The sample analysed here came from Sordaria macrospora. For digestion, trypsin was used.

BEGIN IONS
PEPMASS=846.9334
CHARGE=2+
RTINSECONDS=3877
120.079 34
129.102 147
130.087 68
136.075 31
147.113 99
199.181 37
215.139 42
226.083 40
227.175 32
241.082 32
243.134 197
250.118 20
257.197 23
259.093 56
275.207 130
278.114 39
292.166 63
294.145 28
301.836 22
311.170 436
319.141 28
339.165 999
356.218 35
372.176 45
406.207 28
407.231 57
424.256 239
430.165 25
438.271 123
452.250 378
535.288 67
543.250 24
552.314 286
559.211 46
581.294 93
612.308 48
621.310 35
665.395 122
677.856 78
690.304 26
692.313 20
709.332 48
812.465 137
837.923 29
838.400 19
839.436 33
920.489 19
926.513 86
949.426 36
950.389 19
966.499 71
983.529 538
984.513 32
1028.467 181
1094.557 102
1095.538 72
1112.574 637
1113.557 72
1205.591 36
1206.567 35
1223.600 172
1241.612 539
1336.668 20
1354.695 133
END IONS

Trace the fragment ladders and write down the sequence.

The precursor m/z of 846.9334 at charge 2+ translates to a neutral mass of 1691.852 Da.

y series | from C-terminus | start H2O + H+ (19.018):
y1 147.113: +128.095 = K
y2 275.207: +128.094 = K
y3 438.271: +163.064 = Y
y4 552.314: +114.043 = N
y5 665.395: +113.081 = L/I
y6 812.465: +147.070 = F
y7 926.513: +114.048 = N
y8 983.529: +57.016 = G
y9 1112.574: +129.045 = E
y10 1241.612: +129.038 = E
y11 1354.695: +113.083 = L/I
The gap from the last y ion to the whole peptide (MH+) is 338.16, which corresponds to residues left unassigned

Reading the b ions from the N-terminus, with a proton (1.007) as the start:
b(n) 226.083: +225.076 = residues left unassigned
b(n) 339.165: +113.082 = L/I
b(n) 452.250: +113.085 = L/I
b(n) 581.294: +129.044 = E
b(n) 1028.467: +447.173 = residues left unassigned

Putting the steps together: {225.076}LLEEGNFLNYKK. This is not a full sequence. L is written for L/I.

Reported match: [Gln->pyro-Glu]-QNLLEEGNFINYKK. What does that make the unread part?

225.076 Da is [Gln->pyro-Glu]-QN, whose residues add up to 225.075.
Total: 1691.852 Da calculated, 1691.852 Da from the precursor.

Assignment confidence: high, 99%
Fragment annotation:
F immonium	120.08
y1-H2O	129.10
y1-NH3	130.09
Y immonium	136.08
y1	147.11
internal-LL-CO	199.18
internal-LE-CO	215.14
b2	226.08
internal-LL	227.18
internal-EE-H2O	241.08
internal-LE	243.13
internal-NY-CO	250.12
y2-H2O	257.20
internal-EE	259.09
y2	275.21
internal-NY	278.11
internal-YK	292.17
a3	311.17
internal-GNF	319.14
b3	339.17
internal-LLE	356.22
internal-LEE	372.18
internal-NYK	406.21
a4	424.26
y3	438.27
b4	452.25
y4-NH3	535.29
y4	552.31
b5	581.29
y10-H2O^2+	612.31
y10^2+	621.31
y5	665.40
y11^2+	677.86
y6	812.47
precursor-H2O^2+	837.92
y7	926.51
y8-NH3	966.50
y8	983.53
b9	1028.47
y9-H2O	1094.56
y9-NH3	1095.54
y9	1112.57
y10-H2O	1223.60
y10	1241.61
y11	1354.70